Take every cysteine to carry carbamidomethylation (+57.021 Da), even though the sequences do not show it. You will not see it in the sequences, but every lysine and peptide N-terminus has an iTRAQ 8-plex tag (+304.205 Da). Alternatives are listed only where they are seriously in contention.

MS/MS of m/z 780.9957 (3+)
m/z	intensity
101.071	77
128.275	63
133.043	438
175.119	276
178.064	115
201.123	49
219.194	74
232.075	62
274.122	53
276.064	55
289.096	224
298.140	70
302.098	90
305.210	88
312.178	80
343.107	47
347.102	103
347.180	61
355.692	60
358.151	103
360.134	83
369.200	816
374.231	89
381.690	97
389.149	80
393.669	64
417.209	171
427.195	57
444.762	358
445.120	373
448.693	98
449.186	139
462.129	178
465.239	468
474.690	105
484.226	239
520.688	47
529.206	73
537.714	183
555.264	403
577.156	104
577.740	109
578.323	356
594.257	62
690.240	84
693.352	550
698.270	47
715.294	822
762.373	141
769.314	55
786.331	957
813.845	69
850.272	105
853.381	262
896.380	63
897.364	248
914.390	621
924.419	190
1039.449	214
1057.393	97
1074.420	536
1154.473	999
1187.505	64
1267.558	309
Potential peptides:
1. CLDCADDLCQACADGHR (near certain, 99%)
Formula: C83[13C]7H145N30[15N]O34S4
Precursor mass error: -0.2 ppm
Observed mass: 2339.965 Da
Stretches of unproven order: none
Fragment assignments: 101.071 [imm. Q] | 133.043 [imm. C(cam)] | 175.119 [y1] | 232.075 [internal CA] | 274.122 [internal LC] | 276.064 [internal DC] | 289.096 [internal CQ] | 302.098 [internal ADD] | 305.210 [cleaved tag] | 312.178 [y2] | 347.102 [internal DCA] | 358.151 [y6^2] | 360.134 [internal CQA] | 369.200 [y3] | 389.149 [internal LDC] | 393.669 [y7^2] | 448.693 [y8-H2O^2] | 449.186 [y8-NH3^2] | 462.129 [internal DCAD] | 465.239 [b1] | 484.226 [y4] | 529.206 [y9-NH3^2] | 537.714 [y9^2] | 555.264 [y5] | 578.323 [b2] | 594.257 [y10^2] | 693.352 [b3] | 698.270 [y6-NH3] | 715.294 [y6] | 786.331 [y7] | 853.381 [b4] | 896.380 [y8-H2O] | 897.364 [y8-NH3] | 914.390 [y8] | 924.419 [b5] | 1039.449 [b6] | 1057.393 [y9-NH3] | 1074.420 [y9] | 1154.473 [b7] | 1187.505 [y10] | 1267.558 [b8]

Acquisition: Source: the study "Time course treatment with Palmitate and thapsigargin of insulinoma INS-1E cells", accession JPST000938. Sample species: Rattus rattus. Recorded for this sample: material: INS-1E insulinoma cells; strain: INS-1E. The peptides result from digestion with trypsin. Fragmentation was carried out by HCD, with LTQ Orbitrap Velos as the instrument.